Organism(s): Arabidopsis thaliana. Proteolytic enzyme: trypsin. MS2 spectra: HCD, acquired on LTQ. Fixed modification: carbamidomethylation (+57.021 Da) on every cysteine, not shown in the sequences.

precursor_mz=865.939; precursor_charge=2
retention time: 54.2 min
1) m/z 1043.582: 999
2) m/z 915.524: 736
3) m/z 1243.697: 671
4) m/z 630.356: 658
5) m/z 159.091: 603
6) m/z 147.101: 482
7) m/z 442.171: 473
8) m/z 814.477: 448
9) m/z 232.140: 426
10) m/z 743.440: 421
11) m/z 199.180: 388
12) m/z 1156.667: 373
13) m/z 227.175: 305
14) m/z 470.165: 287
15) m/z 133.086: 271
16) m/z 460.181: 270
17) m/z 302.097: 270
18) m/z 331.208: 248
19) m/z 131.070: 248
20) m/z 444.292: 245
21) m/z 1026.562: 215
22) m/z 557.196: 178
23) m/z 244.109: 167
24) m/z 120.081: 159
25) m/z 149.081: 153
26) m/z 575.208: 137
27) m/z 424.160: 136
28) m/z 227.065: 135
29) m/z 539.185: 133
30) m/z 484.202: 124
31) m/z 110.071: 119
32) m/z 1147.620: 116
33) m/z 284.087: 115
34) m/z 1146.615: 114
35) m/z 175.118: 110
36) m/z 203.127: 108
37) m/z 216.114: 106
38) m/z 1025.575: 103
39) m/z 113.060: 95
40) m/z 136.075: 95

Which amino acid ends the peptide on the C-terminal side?
Arginine, written R.

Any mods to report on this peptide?
No modification to report.

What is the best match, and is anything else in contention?
- EDGWSIQTALGEIVGR - secure, 99%

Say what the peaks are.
{"1043.582": "y10", "915.524": "y9", "1243.697": "y12", "630.356": "y6", "159.091": "imm W", "814.477": "y8", "232.140": "y2", "743.440": "y7", "1156.667": "y11", "470.165": "b4-H2O", "302.097": "b3", "331.208": "y3", "444.292": "y4", "1026.562": "y10-NH3", "557.196": "b5-H2O", "244.109": "int(GW)", "575.208": "b5", "227.065": "b2-H2O", "284.087": "b3-H2O", "175.118": "y1", "216.114": "int(GW-CO)", "1025.575": "y10-H2O"}